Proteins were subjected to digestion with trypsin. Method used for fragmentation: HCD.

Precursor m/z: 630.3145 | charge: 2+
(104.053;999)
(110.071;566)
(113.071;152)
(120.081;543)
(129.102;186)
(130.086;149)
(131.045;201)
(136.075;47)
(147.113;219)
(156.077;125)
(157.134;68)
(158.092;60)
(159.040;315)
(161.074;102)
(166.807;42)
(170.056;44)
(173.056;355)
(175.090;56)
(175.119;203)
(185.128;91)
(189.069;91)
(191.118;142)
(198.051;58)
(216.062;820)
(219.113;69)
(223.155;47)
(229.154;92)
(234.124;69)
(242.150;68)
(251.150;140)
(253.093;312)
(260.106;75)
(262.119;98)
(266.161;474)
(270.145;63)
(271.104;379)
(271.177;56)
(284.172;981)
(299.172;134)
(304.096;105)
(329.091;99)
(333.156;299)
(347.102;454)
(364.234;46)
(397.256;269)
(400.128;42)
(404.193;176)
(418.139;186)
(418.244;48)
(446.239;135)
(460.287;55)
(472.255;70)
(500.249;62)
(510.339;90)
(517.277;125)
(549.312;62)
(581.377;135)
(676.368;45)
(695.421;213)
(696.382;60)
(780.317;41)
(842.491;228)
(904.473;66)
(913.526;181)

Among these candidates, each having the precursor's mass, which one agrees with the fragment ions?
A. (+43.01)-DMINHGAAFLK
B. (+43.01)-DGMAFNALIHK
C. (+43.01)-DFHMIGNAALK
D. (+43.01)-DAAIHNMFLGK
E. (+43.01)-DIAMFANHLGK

B
Matched b and y ions stand at 2 for A, 12 for B, 2 for C, 3 for D and 2 for E.

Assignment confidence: 0.99
Peak identities: 147.113 = y(1) +K; 284.172 = y(2) +H; 397.256 = y(3) +I; 510.339 = y(4) +L; 581.377 = y(5) +A; 695.421 = y(6) +N; 842.491 = y(7) +F; 913.526 = y(8) +A; 159.040 = b(1) +(+43.01)-D; 216.062 = b(2) +G; 347.102 = b(3) +M; 418.139 = b(4) +A; 129.102 = y(1)-H2O; 130.086 = y(1)-NH3; 266.161 = y(2)-H2O; 198.051 = b(2)-H2O; 329.091 = b(3)-H2O; 400.128 = b(4)-H2O; 131.045 = a(1); 157.134 = internal AL-CO; 161.074 = internal GM-CO; 185.128 = internal AL; 189.069 = internal GM; 191.118 = internal AF-CO; 219.113 = internal AF; 223.155 = internal IH-CO; 234.124 = internal FN-CO; 251.150 = internal IH; 260.106 = internal GMA; 262.119 = internal FN; 299.172 = internal NAL; 333.156 = internal AFN; 364.234 = internal LIH; 404.193 = internal AFNA; 446.239 = internal FNAL; 104.053 = immonium M; 110.071 = immonium H; 120.081 = immonium F